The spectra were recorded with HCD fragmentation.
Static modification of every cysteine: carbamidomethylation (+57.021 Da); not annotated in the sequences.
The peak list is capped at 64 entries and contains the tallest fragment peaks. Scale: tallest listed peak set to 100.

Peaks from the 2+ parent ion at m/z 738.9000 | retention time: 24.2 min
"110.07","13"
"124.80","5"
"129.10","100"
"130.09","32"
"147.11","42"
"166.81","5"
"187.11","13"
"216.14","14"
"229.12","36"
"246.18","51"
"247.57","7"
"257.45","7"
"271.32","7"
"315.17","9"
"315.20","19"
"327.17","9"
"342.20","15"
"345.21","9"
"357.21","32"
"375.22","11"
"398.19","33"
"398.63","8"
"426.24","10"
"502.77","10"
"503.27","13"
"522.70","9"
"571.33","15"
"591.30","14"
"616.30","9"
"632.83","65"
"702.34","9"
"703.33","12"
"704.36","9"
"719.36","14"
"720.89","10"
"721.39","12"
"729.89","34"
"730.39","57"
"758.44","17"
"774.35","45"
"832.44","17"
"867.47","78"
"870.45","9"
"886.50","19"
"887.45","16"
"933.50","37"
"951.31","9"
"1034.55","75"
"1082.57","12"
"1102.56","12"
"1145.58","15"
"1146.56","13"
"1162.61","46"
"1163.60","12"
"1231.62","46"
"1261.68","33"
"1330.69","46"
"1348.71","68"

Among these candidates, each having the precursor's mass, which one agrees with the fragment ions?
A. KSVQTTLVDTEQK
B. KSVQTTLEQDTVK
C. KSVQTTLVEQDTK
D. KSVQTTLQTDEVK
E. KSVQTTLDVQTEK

D - KSVQTTLQTDEVK. Matched b and y ion counts: 12 for A, 15 for B, 12 for C, 19 for D and 12 for E.

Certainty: high, 99%
Peak annotations:
129.10: y1-H2O
130.09: y1-NH3
147.11: y1
187.11: int SV
216.14: b2
229.12: int EV
246.18: y2
315.17: int SVQ
315.20: b3
357.21: y3-H2O
375.22: y3
426.24: b4-NH3
591.30: y5
616.30: b11++
702.34: y6-NH3
719.36: y6
729.89: prec-H2O++
730.39: prec-NH3++
758.44: b7
832.44: y7
886.50: b8
933.50: y8
1034.55: y9
1102.56: b10
1145.58: y10-NH3
1162.61: y10
1231.62: b11
1261.68: y11
1330.69: b12
1348.71: y12